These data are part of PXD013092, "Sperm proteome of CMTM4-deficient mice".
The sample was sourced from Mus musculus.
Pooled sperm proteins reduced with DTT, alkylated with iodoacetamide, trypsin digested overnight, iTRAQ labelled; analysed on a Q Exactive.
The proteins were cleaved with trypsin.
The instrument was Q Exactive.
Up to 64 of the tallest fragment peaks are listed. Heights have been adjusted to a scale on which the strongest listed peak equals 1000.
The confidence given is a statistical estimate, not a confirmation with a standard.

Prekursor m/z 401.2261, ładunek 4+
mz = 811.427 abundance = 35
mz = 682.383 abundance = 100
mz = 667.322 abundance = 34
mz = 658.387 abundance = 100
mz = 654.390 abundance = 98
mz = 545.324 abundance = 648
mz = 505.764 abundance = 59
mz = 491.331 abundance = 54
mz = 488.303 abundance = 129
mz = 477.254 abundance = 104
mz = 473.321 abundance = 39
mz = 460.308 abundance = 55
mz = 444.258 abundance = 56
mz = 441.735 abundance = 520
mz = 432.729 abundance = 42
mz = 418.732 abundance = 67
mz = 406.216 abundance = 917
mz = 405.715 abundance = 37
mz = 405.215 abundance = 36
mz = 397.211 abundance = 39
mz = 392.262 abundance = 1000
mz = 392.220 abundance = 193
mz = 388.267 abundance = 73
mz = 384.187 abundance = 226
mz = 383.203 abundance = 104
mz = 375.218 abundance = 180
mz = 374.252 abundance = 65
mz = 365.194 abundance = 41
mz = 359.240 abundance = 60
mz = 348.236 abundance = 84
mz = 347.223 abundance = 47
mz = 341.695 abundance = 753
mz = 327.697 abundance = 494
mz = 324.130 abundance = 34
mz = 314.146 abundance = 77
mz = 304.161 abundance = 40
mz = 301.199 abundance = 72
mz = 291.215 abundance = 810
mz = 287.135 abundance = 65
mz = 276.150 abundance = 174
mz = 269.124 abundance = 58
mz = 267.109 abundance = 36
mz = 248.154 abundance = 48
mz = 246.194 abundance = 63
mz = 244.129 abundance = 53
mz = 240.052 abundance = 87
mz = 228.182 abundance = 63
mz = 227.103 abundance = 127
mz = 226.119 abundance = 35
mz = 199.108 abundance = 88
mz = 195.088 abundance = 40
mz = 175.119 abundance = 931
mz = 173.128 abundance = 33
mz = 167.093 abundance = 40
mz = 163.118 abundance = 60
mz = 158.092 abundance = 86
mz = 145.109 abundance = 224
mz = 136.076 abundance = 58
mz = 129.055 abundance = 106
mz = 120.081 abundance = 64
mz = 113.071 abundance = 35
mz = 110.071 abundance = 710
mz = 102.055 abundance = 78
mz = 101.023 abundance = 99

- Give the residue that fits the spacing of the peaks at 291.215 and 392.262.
  The observed gap, 101.047, agrees with the residue mass of threonine (T), 101.048.

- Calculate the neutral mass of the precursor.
  Mass (neutral) 1600.875 Da, computed as (m/z − 1.00728) × 4.

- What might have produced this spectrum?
  (itraq4)-MVLGHEAAGTVTK(itraq4) (99%)

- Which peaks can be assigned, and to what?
  291.215,y1
392.262,y2
491.331,y3
276.150,b1
375.218,b2
488.303,b3
545.324,b4
682.383,b5
341.695,b5^2
811.427,b6
406.216,b6^2
441.735,b7^2
477.254,b8^2
505.764,b9^2
374.252,y2-H2O
473.321,y3-H2O
397.211,b6-H2O^2
432.729,b7-H2O^2
248.154,a1
347.223,a2
460.308,a3
654.390,a5
167.093,int(GH-CO)
195.088,int(GH)
267.109,int(HE)
324.130,int(GHE)
102.055,Imm-E
110.071,Imm-H
145.109,tag ion

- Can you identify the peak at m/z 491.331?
  m/z 491.331 is due to y3, that is, the last 3 residues (VTK), charge 1+.

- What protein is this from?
  Sorbitol dehydrogenase (Sord, Q64442), residues 66 to 78.

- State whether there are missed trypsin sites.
  Missed sites: 0.